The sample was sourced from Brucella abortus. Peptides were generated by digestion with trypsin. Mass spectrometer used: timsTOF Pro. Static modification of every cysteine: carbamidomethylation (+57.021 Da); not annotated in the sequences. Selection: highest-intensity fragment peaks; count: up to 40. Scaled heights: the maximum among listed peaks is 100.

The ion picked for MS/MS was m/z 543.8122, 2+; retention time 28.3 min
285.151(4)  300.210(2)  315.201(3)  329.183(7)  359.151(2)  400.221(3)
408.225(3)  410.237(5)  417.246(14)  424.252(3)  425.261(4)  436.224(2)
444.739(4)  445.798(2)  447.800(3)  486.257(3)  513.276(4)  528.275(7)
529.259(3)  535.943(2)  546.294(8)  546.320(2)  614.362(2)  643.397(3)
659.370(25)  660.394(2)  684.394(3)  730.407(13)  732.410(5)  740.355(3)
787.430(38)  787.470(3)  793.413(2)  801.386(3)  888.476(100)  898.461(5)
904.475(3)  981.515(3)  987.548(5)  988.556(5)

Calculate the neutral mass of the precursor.
Computed: 1085.610 Da. Method: (m/z − 1.00728) × 2.

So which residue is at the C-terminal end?
That is arginine (R).

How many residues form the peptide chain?
A total of 10 residues.

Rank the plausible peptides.
VVTGALELER (confidence 99%)

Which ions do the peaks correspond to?
417.246 [y3]; 546.294 [y4]; 659.370 [y5]; 730.407 [y6]; 787.430 [y7]; 888.476 [y8]; 444.739 [y8++]; 987.548 [y9]; 400.221 [y3-NH3]; 528.275 [y4-H2O]; 529.259 [y4-NH3]; 436.224 [y8-NH3++]; 410.237 [b5-H2O]; 329.183 [int(VTGA)]; 988.556 [y9 13C]

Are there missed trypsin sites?
There are none.

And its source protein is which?
Isoleucine--tRNA ligase (ileS, P0C123), residues 855 to 864.

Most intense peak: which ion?
You are looking at y8 at m/z 888.476, which corresponds to the last 8 residues (TGALELER), charge 1+.

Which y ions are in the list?
y3, y4, y5, y6, y7, y8 and y9.